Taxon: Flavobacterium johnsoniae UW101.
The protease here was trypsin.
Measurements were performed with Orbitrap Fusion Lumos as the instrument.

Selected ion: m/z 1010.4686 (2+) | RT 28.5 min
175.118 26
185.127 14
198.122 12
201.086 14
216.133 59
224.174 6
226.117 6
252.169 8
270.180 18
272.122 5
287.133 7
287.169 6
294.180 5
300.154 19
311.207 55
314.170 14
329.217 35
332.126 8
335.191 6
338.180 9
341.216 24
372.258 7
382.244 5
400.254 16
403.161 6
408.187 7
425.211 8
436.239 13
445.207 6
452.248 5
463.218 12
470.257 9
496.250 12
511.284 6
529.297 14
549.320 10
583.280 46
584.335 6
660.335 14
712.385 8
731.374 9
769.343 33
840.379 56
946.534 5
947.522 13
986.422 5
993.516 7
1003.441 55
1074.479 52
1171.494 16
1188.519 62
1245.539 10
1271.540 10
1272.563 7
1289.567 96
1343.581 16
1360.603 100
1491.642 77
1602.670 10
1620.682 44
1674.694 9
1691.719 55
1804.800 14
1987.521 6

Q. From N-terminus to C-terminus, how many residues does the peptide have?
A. 19 amino acid residues.

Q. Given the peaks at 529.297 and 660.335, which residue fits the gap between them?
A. Between the peaks lies a gap of 131.038, matching methionine (M), for which the residue mass is 131.040.

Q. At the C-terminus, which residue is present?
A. R, that is, arginine.

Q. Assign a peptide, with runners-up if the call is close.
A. SKLAEMATNAYAGESASYR
ID confidence: 99%

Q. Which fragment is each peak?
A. {"y1": 175.118, "y2": 338.180, "y3": 425.211, "y4": 496.250, "y5": 583.280, "y7": 769.343, "y8": 840.379, "y9": 1003.441, "y10": 1074.479, "y11": 1188.519, "y12": 1289.567, "y13": 1360.603, "y14": 1491.642, "y15": 1620.682, "y16": 1691.719, "y17": 1804.800, "b2": 216.133, "b3": 329.217, "b4": 400.254, "b5": 529.297, "b6": 660.335, "b7": 731.374, "y3-NH3": 408.187, "y9-NH3": 986.422, "y11-NH3": 1171.494, "y13-NH3": 1343.581, "y15-H2O": 1602.670, "y16-NH3": 1674.694, "b2-H2O": 198.122, "b3-H2O": 311.207, "b4-H2O": 382.244, "b5-H2O": 511.284, "a4": 372.258, "internal LA": 185.127, "internal AE": 201.086, "internal ATN": 287.133, "internal LAE": 314.170, "internal AEM": 332.126, "internal AEMA": 403.161, "internal LAEM": 445.207}

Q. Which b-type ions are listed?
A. b2, b3, b4, b5, b6 and b7.

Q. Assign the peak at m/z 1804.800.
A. m/z 1804.800 is identified as y17, representing the last 17 residues (LAEMATNAYAGESASYR), charge 1+.

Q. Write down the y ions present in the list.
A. y1, y2, y3, y4, y5, y7, y8, y9, y10, y11, y12, y13, y14, y15, y16 and y17.

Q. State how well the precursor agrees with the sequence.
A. Since the calculated m/z is 1010.4757, the error works out to -7.0 ppm.